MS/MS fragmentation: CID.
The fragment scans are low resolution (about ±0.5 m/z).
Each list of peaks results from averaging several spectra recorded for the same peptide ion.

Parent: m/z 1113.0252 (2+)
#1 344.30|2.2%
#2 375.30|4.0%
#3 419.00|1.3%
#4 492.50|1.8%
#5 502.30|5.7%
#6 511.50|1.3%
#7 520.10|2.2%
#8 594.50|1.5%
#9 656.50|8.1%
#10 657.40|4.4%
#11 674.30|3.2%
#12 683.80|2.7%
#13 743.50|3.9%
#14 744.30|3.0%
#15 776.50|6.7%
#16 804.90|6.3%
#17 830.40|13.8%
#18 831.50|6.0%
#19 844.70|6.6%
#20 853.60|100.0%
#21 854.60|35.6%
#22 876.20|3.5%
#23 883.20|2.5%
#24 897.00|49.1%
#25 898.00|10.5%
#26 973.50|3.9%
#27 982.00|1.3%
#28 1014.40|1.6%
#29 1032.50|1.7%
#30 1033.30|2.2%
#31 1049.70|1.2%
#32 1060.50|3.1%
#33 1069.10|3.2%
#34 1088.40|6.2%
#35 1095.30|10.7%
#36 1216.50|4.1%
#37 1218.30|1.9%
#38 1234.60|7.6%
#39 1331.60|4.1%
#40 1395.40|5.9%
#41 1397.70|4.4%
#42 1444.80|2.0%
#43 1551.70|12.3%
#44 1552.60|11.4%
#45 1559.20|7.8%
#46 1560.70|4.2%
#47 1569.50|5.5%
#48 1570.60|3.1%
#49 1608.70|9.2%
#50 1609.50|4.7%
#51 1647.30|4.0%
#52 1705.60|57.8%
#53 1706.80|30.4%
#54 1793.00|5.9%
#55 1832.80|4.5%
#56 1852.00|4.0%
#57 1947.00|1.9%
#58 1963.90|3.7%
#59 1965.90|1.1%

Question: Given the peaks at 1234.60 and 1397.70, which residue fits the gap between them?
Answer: The match is tyrosine (Y): gap 163.10, residue mass 163.06.

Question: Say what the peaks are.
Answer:
- 375.30: y3
- 502.30: b5-H2O
- 520.10: b5
- 656.50: y6
- 657.40: y6+i
- 674.30: b7
- 776.50: y14²⁺
- 804.90: y15²⁺
- 830.40: y8
- 831.50: y8+i
- 853.60: y16²⁺
- 897.00: y17²⁺
- 973.50: b10-H2O
- 1088.40: y10-NH3
- 1216.50: y11-H2O
- 1234.60: y11
- 1395.40: b13
- 1397.70: y12
- 1551.70: y14
- 1552.60: y14+i
- 1569.50: b15
- 1570.60: b15+i
- 1608.70: y15
- 1609.50: y15+i
- 1705.60: y16
- 1832.80: b18-H2O
- 1963.90: b19

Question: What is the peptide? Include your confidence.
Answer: VGYLSPGPGYEC(+57.02)DSSPALIDK
Est. probability: 99%
Could also be: n/a

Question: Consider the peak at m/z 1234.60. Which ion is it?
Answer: That peak, m/z 1234.60, is y11: the last 11 residues (ECDSSPALIDK), charge 1+.

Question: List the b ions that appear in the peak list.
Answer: b5, b7, b13, b15 and b19.

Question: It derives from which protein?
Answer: Endopolyphosphatase (ppn1, Q9C1W8), residues 88 to 108.